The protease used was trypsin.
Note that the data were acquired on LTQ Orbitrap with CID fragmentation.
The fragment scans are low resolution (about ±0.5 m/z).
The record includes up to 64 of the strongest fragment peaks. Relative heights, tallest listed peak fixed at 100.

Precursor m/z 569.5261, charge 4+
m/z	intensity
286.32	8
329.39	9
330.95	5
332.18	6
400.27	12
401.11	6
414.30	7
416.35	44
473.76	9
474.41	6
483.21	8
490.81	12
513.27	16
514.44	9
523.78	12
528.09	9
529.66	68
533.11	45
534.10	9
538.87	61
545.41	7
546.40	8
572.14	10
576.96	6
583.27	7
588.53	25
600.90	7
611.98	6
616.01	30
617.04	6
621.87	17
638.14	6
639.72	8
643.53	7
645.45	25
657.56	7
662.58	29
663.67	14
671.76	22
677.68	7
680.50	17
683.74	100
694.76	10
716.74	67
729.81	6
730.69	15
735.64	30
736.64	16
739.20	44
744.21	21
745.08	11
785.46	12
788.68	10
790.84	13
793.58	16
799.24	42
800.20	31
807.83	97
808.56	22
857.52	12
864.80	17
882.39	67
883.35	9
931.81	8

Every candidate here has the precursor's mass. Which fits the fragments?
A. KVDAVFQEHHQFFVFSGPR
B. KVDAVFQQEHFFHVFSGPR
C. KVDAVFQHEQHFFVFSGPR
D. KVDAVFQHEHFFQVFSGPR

The peptide is KVDAVFQQEHFFHVFSGPR (B).

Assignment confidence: 0.99
Ions assigned: y(3) +GPR at 329.39 | y(4) +S at 416.35 | y(6) +VF at 662.58 | y(7) +H at 799.24 | y(7)++ at 400.27 | y(8)++ +F at 473.76 | y(10)++ +HF at 616.01 | y(11)++ +E at 680.50 | y(13)++ +QQ at 808.56 | y(14)++ +F at 882.39 | y(14)+++ at 588.53 | y(15)++ +V at 931.81 | y(17)+++ +DA at 683.74 | y(18)+++ +V at 716.74 | b(4) at 414.30 | b(5) +V at 513.27 | b(6)++ +F at 330.95 | b(12)++ at 739.20 | b(13)++ +H at 807.83 | b(13)+++ at 538.87 | y(5)-H2O at 545.41 | y(5)-NH3 at 546.40 | b(6)-NH3 at 643.53 | y(6)-NH3 or y(16)+++ at 645.45 | y(6) 13C at 663.67